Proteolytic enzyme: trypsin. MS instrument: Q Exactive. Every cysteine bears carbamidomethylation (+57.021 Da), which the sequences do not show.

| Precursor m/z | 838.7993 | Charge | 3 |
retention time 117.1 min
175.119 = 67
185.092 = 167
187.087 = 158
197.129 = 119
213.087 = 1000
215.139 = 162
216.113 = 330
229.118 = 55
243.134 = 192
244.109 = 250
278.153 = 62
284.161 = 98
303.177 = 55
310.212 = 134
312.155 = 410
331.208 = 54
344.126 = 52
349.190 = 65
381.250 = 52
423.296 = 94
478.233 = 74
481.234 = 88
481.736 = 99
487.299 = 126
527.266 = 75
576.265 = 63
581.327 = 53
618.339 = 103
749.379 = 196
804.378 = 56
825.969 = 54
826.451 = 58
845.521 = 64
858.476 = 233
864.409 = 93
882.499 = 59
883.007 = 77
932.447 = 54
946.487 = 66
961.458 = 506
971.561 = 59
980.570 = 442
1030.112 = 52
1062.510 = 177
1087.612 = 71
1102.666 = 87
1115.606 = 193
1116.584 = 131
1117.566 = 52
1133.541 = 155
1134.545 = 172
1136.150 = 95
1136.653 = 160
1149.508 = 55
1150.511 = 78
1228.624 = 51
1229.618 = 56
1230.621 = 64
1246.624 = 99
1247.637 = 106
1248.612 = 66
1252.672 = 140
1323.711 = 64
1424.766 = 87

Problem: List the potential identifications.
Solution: GWPDVPVILLTAHGTVPLAVEAMK 99%

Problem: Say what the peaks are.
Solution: 216.113 a2+; 244.109 b2+; 278.153 y2+; 310.212 int(PVI); 312.155 int(PDV); 349.190 y3+; 381.250 int(VPLA); 423.296 int(PVIL); 478.233 y4+; 581.327 int(PLAVEA); 825.969 y16++; 858.476 y8+; 882.499 y17++; 883.007 y17++ isotope; 971.561 y19-H2O++; 980.570 y19++; 1030.112 y20++; 1087.612 y21++; 1115.606 y11+; 1136.150 y22++; 1136.653 y22++ isotope; 1252.672 y12+; 1323.711 y13+; 1424.766 y14+
Apparently also in the isolation window: IEEGFLDFDTVIATPDMMGVVGR/3 at m/z 838.07, with 175.119 y1+; 243.134 b2+; 331.208 y3+; 487.299 y5+; 576.265 b5+; 618.339 y6+; 749.379 y7+; 804.378 b7+; 864.409 y8+; 961.458 y9+; 1062.510 y10+; 1133.541 y11+; 1246.624 y12+